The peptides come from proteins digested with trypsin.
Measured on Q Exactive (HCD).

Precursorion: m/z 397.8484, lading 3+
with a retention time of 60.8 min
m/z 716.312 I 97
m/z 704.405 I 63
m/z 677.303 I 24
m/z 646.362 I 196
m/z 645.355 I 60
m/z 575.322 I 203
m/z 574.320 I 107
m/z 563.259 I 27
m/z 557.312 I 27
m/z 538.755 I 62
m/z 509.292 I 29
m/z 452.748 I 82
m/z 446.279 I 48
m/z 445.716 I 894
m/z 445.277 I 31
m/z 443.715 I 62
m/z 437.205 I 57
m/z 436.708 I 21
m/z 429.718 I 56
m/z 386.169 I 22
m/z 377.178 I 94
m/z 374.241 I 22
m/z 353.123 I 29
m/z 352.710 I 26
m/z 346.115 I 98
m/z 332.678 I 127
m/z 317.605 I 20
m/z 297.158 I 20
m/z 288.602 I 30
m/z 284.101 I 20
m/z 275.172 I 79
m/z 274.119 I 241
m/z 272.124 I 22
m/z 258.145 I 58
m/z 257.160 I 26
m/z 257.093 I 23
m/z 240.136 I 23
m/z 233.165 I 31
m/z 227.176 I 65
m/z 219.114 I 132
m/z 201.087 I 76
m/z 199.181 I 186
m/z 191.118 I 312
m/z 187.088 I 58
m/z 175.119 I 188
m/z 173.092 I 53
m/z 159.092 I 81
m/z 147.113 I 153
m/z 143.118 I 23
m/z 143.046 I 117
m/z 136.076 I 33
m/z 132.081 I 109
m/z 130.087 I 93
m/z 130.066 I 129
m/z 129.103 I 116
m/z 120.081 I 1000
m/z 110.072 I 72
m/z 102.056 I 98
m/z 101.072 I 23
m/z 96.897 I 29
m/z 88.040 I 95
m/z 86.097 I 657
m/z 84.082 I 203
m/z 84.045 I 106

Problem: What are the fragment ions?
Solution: 88.040 is a1, 159.092 is Imm-W, 175.119 is y1, 274.119 is a2, 284.101 is b2-H2O, 377.178 is y3, 436.708 is y7-H2O++, 437.205 is y7-NH3++, 445.716 is y7++, 538.755 is y8++, 563.259 is y4, 677.303 is y5

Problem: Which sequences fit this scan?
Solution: DWGRNWSDR (high, 99%)

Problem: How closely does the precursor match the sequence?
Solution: The calculated value is m/z 397.8478, and the resulting error is +1.4 ppm.

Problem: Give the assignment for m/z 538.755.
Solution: m/z 538.755 is assigned as y8++, that is, the last 8 residues (WGRNWSDR), charge 2+.

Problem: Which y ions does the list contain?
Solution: y1, y3, y4, y5, y7 and y8.

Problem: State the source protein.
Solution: Protein LYRIC (Mtdh, Q80WJ7), residues 332 to 340.